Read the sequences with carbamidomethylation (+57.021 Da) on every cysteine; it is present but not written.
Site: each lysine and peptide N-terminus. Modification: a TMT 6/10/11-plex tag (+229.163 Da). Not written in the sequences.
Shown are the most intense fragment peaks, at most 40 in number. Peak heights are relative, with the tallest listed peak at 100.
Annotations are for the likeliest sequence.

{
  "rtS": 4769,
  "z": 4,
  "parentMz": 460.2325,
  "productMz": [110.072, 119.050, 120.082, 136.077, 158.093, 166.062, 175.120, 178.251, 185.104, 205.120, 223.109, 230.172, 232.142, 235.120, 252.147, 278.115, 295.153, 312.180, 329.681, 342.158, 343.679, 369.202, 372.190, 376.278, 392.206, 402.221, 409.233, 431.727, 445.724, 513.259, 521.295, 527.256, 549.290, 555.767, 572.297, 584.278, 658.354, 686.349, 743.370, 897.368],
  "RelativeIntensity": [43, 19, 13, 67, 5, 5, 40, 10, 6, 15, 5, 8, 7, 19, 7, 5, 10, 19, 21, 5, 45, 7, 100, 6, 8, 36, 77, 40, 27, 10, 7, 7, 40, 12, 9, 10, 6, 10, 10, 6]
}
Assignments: none made
Top hit: not identified
Neutral mass: 1836.901 Da

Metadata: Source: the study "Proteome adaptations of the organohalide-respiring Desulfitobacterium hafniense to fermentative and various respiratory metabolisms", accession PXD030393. This sample is of Desulfitobacterium hafniense DCB-2 origin. Sample details: strain: DCB-2; material: cells; extract: OFF-Gel peptide fraction; fraction: 10. Protease for the digest: trypsin. The measurements used Orbitrap Fusion Lumos as the mass spectrometer and HCD for fragmentation.